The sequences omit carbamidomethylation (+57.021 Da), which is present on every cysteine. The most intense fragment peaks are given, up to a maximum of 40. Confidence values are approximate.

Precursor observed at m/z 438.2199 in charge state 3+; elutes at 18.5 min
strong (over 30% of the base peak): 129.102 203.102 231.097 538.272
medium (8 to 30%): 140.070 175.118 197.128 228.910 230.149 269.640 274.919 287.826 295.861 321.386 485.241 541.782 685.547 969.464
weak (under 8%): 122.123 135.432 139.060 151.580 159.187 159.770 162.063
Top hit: TEISDTKPHER
Reliability: probable
PTMs: none
Molecular formula: C54H89N17O21
Intensity explained: 61%
Bonds covered: 4 of 10
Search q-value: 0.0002
Source protein: Transmembrane protein (Fjoh_3949, A5FCV4)
Protein positions: 127-137
Ion assignments: 175.118 = y1; 203.102 = a2; 230.149 = internal TK; 231.097 = b2; 269.640 = y4++; 485.241 = y8++; 538.272 = y4; 541.782 = y9++; 969.464 = y8

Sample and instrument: Sample from Flavobacterium johnsoniae UW101. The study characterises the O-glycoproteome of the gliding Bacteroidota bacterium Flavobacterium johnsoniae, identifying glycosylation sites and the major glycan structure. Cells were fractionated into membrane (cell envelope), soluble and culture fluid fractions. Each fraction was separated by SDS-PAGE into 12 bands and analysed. The sample: strain: UW101; extract: SDS-PAGE gel bands, trypsin digest. Proteolytic enzyme: trypsin. Measurements were performed with Orbitrap Fusion Lumos as the instrument.